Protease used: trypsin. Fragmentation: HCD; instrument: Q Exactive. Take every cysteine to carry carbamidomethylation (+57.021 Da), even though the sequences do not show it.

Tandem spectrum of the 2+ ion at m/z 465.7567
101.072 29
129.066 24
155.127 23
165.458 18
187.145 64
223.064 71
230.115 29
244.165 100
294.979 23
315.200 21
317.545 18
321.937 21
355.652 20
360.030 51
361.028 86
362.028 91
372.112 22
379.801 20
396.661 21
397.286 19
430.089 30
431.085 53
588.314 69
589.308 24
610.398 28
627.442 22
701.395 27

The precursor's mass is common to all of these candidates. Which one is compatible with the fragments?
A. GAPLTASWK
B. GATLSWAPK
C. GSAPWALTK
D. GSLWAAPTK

Selected: B, GATLSWAPK. Count of matched b and y ions: 1 for A, 6 for B, 0 for C and 0 for D.

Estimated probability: 95%
Fragment assignments:
| m/z | ion |
|---|---|
| 101.072 | a2 |
| 129.066 | b2 |
| 230.115 | b3 |
| 244.165 | y2 |
| 315.200 | y3 |
| 588.314 | y5 |
| 701.395 | y6 |